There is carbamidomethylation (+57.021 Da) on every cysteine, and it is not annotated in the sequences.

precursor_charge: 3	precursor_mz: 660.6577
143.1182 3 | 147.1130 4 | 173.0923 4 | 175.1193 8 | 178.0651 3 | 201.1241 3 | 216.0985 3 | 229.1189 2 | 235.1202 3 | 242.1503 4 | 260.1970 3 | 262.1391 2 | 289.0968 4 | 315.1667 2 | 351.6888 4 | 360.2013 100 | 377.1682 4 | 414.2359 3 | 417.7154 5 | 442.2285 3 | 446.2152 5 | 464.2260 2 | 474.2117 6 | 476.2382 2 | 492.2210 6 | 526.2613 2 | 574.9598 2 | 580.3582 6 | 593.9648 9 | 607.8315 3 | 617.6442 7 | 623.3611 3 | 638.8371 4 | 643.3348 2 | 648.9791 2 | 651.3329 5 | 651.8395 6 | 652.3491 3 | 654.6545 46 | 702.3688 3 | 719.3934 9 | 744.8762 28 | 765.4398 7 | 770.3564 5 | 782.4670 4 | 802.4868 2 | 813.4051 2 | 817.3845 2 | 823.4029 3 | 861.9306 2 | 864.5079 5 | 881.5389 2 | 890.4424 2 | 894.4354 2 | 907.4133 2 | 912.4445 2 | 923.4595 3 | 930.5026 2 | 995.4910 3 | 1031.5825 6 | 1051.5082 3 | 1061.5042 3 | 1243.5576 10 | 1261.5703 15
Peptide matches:
1. EAGPHPDILSEDPAGYRR [99%]
Elemental formula: C85H130N26O29; Monoisotopic mass: 1978.9497 Da; Matched intensity: 69%; Bonds covered: 10 of 17; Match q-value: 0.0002; Stretches of unproven order: P6-D7, L9-E11, P13-R17
Assigned peaks: 173.09 is a2, 175.12 is y1, 201.12 is internal LS, 229.12 is internal DI, 235.12 is internal PH, 351.69 is y6-17^2, 360.20 is y6^2, 417.72 is y7^2, 464.23 is a5, 474.21 is b5-18, 492.22 is b5, 574.96 is y15^3, 593.96 is y16^3, 617.64 is y17^3, 638.84 is y11^2, 654.65 is precursor-18^3, 702.37 is y6-17, 719.39 is y6, 744.88 is y13^2, 813.41 is y14^2, 817.38 is b8, 861.93 is y15^2, 890.44 is y16^2, 1243.56 is b12-18, 1261.57 is b12

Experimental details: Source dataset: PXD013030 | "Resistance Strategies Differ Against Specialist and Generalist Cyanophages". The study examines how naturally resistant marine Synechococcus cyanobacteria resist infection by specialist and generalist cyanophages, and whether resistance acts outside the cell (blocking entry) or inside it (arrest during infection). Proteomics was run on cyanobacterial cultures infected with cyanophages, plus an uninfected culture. Experimental condition: organism: Synechococcus; treatment: cyanophage infection. Enzymatic digestion was performed using trypsin. Instrument = Q Exactive; fragmentation = HCD.